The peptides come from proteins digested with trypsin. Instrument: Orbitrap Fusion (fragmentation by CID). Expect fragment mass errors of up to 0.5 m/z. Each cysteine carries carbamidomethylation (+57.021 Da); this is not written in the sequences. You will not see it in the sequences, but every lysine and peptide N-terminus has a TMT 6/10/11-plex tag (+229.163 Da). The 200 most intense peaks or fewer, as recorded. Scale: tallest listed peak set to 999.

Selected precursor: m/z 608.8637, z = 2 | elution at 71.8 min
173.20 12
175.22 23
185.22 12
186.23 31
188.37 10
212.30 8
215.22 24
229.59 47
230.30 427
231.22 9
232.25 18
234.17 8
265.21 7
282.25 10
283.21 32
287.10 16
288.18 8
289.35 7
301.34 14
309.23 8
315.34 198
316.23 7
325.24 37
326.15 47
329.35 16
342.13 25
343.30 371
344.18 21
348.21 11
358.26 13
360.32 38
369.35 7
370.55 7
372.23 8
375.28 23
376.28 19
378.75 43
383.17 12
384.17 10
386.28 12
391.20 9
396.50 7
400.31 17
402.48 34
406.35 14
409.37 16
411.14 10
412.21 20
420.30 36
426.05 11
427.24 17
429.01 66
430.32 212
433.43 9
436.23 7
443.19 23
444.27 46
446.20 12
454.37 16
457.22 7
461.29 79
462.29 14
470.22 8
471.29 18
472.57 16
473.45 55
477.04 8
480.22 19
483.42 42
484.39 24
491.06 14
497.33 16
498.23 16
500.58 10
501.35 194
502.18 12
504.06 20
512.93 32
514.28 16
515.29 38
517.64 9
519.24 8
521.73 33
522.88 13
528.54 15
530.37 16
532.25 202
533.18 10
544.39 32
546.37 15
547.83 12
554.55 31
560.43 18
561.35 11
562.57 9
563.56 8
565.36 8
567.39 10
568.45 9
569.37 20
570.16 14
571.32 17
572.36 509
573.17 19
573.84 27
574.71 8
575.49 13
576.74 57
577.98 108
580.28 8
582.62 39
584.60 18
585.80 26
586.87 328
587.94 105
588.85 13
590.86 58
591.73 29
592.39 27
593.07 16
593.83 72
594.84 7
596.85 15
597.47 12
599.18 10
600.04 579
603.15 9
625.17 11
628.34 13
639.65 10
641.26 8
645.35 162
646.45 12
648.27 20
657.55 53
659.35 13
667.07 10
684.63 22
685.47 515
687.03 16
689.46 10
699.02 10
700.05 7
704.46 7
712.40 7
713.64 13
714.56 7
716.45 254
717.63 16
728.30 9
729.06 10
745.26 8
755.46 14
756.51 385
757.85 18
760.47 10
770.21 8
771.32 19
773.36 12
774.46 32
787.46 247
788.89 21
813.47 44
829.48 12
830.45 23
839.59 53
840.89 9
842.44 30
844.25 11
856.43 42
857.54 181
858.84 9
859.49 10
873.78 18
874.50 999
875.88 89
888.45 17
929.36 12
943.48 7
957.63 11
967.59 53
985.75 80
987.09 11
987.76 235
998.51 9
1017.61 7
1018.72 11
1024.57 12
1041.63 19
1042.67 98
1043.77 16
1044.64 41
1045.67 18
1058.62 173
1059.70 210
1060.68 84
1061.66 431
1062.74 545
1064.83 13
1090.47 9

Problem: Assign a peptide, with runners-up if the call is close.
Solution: LSAAIATQGR (very strong, 99%)

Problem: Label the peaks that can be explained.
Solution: y1 175.22, y2-NH3 215.22, a1 315.34, y3-H2O 342.13, b1 343.30, y3 360.32, b2 430.32, y4-H2O 443.19, y4-NH3 444.27, y4 461.29, y4 isotope 462.29, a3 473.45, b3-H2O 483.42, b3 501.35, b3 isotope 502.18, y5-NH3 515.29, y5 532.25, y5 isotope 533.18, a4 544.39, b4 572.36, b4 isotope 573.17, parent-H2O 2+ 600.04, y6 645.35, y6 isotope 646.45, b5 685.47, y7 716.45, y7 isotope 717.63, b6 756.51, y8 787.46, b7-H2O 839.59, y9-H2O 856.43, b7 857.54, y9 874.50, b8-H2O 967.59, b8 985.75, b9 1042.67, b9 isotope 1043.77

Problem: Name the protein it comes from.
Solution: DDB1- and CUL4-associated factor 13 (PAPYR_241, A0ABQ8V1Q6), residues 162 to 171.